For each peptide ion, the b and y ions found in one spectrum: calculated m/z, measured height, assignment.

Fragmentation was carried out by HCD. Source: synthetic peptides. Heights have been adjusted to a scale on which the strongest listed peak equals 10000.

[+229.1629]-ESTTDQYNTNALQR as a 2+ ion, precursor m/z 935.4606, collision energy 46
1. (763.367 10000) = b5
2. (175.119 6802) = y1
3. (359.213 6499) = b1
4. (891.426 4800) = b6
5. (446.245 3201) = b2
6. (547.292 2900) = b3
7. (648.340 2000) = b4
8. (1107.554 1600) = y9
9. (303.178 1300) = y2
10. (487.299 1300) = y4
11. (601.342 1000) = y5
12. (1054.489 900) = b7
13. (416.262 800) = y3
14. (702.389 800) = y6
15. (979.496 500) = y8
16. (816.432 400) = y7
17. (1168.532 400) = b8
18. (1222.581 300) = y10
19. (1323.629 200) = y11

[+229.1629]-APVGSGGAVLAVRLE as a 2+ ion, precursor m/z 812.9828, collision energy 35
1. (301.207 10000) = b1
2. (1324.758 4700) = y14
3. (682.914 2300) = b13++
4. (1128.637 1801) = y12
5. (826.462 1400) = b8
6. (925.530 1100) = b9
7. (497.328 1000) = b3
8. (662.883 900) = y14++
9. (700.435 700) = y6
10. (984.584 700) = y10
11. (398.260 600) = b2
12. (587.351 600) = y5
13. (739.456 600) = b14++
14. (417.246 500) = y3
15. (1038.615 500) = b10
16. (1071.616 500) = y11
17. (1227.706 500) = y13
18. (261.145 400) = y2
19. (516.314 400) = y4
20. (554.350 400) = b4
21. (799.504 400) = y7
22. (1109.652 400) = b11
23. (641.382 300) = b5
24. (755.425 300) = b7
25. (927.562 300) = y9
26. (870.541 200) = y8
27. (1208.720 200) = b12
28. (698.403 100) = b6

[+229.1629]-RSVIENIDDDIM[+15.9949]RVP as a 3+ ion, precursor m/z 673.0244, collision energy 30
1. (578.830 10000) = b8++
2. (693.857 10000) = b10++
3. (636.343 7202) = b9++
4. (464.774 5400) = b6++
5. (407.753 5200) = b5++
6. (521.316 4700) = b7++
7. (861.413 3401) = y7
8. (976.440 3401) = y8
9. (631.360 2500) = y5
10. (746.387 2500) = y6
11. (116.071 2300) = y1
12. (750.399 1700) = b11++
13. (518.276 1200) = y4
14. (928.541 1200) = b6
15. (371.240 900) = y3
16. (901.967 900) = b13++
17. (1089.525 800) = y9
18. (343.232 700) = b4++

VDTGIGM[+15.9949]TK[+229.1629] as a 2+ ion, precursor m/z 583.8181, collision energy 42
1. (477.323 10000) = y2
2. (681.380 9458) = y4
3. (376.276 7837) = y1
4. (215.103 4595) = b2
5. (373.172 1892) = b4
6. (624.359 1892) = y3
7. (316.150 540) = b3
8. (794.464 540) = y5
9. (851.486 540) = y6
10. (952.534 270) = y7

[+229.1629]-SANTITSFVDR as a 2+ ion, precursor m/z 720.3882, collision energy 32
1. (175.119 10000) = y1
2. (716.414 2600) = b5
3. (1265.657 2100) = b10
4. (317.202 2000) = b1
5. (603.330 2000) = b4
6. (724.362 1500) = y6
7. (817.462 1500) = b6
8. (1123.574 1300) = y10
9. (502.282 1100) = b3
10. (388.239 1000) = b2
11. (1051.562 1000) = b8
12. (1052.537 1000) = y9
13. (904.494 900) = b7
14. (938.494 700) = y8
15. (837.446 600) = y7
16. (290.146 500) = y2
17. (623.315 400) = y5
18. (1150.631 400) = b9

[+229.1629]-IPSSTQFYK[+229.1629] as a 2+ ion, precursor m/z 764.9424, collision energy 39
1. (343.254 10000) = b1
2. (1186.631 7900) = y8
3. (376.276 3799) = y1
4. (539.339 3799) = y2
5. (686.407 2700) = y3
6. (814.466 1100) = y4
7. (915.514 900) = y5
8. (715.419 800) = b5
9. (1002.546 800) = y6
10. (1089.578 800) = y7
11. (843.477 700) = b6
12. (593.819 500) = y8++
13. (614.371 500) = b4
14. (990.546 500) = b7
15. (527.339 300) = b3
16. (440.307 200) = b2
17. (1153.609 200) = b8

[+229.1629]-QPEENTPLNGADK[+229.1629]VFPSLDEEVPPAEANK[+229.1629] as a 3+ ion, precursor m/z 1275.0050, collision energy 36
1. (955.541 10000) = y7
2. (358.229 2700) = b1
3. (1050.062 1899) = b15++
4. (976.528 1801) = b14++
5. (926.994 1600) = b13++
6. (858.488 1400) = y6
7. (928.457 1300) = b6
8. (1495.723 1300) = b12
9. (561.356 1100) = y3
10. (1385.203 1000) = b21++
11. (478.274 900) = y7++
12. (1054.609 800) = y8
13. (1312.695 800) = y10
14. (1724.890 800) = y14
15. (827.410 700) = b5
16. (376.276 600) = y1
17. (1164.646 600) = y17++
18. (1256.160 600) = b19++
19. (490.319 500) = y2
20. (584.324 500) = b3
21. (690.398 500) = y4
22. (713.367 500) = b4
23. (761.435 500) = y5
24. (1252.637 500) = b9
25. (1434.737 500) = b22++
26. (1427.722 400) = y11
27. (1448.279 400) = y23++
28. (1138.594 300) = b8
29. (1183.652 300) = y9
30. (1733.393 300) = y28++
31. (1142.105 200) = b17++
32. (1198.647 200) = b18++
33. (1222.160 200) = y18++
34. (1286.189 200) = y20++
35. (1320.682 200) = b20++
36. (1871.959 200) = y15
37. (1380.696 100) = b11

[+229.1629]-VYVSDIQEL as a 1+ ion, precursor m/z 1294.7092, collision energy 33
1. (793.429 10000) = b5
2. (492.302 4900) = b2
3. (329.239 3701) = b1
4. (591.370 3601) = b3
5. (906.513 2600) = b6
6. (1034.572 1899) = b7
7. (678.402 1400) = b4
8. (1163.615 1400) = b8
9. (389.203 100) = y3

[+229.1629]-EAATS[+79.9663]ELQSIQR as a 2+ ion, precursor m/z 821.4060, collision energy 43
1. (359.213 10000) = b1
2. (175.119 8101) = y1
3. (430.250 6602) = b2
4. (501.287 5698) = b3
5. (744.436 3201) = y6
6. (303.178 2000) = y2
7. (503.294 2000) = y4
8. (602.335 1801) = b4
9. (416.262 1100) = y3
10. (631.352 1100) = y5
11. (873.479 1100) = y7